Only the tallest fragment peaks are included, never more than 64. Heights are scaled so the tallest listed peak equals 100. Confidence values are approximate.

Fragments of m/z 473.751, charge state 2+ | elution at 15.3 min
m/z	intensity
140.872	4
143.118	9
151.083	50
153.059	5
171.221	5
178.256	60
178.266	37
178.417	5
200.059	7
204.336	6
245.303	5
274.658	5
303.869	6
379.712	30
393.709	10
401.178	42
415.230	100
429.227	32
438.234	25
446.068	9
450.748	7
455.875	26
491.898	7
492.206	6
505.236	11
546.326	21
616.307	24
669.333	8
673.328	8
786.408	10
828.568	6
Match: REDSKGLAA - 99%
Modified residues: none
Molecular formula: C38H67N13O15
Calculated monoisotopic mass: 945.4880 Da
Measured neutral mass: 945.487 Da
Interpreted peaks: 393.709 is b_7++ | 401.178 is b_3 | 429.227 is b_8++ | 546.326 is y_6 | 616.307 is b_5 | 673.328 is b_6 | 786.408 is b_7

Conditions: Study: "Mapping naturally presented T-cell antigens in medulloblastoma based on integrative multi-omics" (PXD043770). Species sampled: Homo sapiens. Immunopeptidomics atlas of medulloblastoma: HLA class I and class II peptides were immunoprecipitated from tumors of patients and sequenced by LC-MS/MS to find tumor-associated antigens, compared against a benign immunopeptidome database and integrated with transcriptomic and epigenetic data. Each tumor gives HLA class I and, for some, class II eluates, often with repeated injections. Sample conditions: material: brain tumor tissue; clinical group: medulloblastoma; extract: HLA class I immunoprecipitation (W6/32). Enzyme: none (no digestion step). The peptide ions were fragmented by CID; the mass spectrometer was Orbitrap Fusion Lumos.